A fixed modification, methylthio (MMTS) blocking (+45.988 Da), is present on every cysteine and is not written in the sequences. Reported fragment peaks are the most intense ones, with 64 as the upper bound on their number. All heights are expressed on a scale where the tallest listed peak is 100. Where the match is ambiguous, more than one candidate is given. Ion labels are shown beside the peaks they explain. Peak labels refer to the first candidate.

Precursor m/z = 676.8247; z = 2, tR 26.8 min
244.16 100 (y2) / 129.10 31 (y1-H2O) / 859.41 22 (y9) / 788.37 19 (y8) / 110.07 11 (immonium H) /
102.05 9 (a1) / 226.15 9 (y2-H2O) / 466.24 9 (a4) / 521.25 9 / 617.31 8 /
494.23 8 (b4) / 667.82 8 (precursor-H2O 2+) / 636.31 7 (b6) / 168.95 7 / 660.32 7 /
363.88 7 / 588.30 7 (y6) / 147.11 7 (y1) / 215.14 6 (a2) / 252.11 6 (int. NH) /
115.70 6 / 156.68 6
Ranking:
1. EINHAAEAGSEPK | confident, 99%
Modifications: none
Share of listed intensity explained: 84%
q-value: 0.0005
Organism: Saccharomyces cerevisiae
Neutral mass: 1351.635 Da
Residues whose order the peaks leave open: E1-H4, A8-E11

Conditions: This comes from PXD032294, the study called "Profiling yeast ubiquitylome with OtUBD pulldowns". The origin of the sample is Saccharomyces cerevisiae. The peptides result from digestion with trypsin. Data were collected on Q Exactive.